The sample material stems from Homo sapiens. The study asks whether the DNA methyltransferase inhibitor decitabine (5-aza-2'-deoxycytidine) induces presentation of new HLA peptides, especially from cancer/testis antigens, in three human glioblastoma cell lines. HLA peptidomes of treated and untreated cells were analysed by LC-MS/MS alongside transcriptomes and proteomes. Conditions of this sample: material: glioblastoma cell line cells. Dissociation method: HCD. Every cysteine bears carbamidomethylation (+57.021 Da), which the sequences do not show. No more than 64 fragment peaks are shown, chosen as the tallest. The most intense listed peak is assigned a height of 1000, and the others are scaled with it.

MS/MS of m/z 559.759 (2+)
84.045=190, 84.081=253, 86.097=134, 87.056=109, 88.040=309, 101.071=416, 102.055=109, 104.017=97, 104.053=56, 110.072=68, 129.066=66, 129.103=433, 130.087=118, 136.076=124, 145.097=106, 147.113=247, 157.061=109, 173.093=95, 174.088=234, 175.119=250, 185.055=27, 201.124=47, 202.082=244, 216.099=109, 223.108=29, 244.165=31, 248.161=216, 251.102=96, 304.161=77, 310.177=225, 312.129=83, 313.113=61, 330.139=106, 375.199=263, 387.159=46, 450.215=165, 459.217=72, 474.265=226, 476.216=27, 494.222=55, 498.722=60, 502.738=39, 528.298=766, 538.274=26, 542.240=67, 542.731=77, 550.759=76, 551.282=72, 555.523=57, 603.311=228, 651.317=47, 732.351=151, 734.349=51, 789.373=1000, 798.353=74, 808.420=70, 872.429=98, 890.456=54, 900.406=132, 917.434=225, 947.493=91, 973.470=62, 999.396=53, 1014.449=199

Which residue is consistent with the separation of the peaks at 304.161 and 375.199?
Observed difference: 71.038. Matching residue: alanine (A). Residue mass: 71.037.

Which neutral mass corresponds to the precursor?
Subtract 1.00728 from the m/z and multiply the result by 2: 1117.503 Da.

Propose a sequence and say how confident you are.
NSQGEEVAQ(+0.98)R, firm, 99%

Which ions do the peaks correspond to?
84.045	immonium E-H2O
87.056	a1
101.071	immonium Q
102.055	immonium E
174.088	a2
175.119	y1
185.055	b2-NH3
202.082	b2
216.099	int. SQ
304.161	y2
312.129	b3-H2O
313.113	b3-NH3
330.139	b3
375.199	y3
387.159	b4
450.215	y8-H2O++
459.217	y8++
474.265	y4
494.222	y9-NH3++
502.738	y9++
550.759	p-H2O++
603.311	y5
732.351	y6
789.373	y7
900.406	y8-NH3
917.434	y8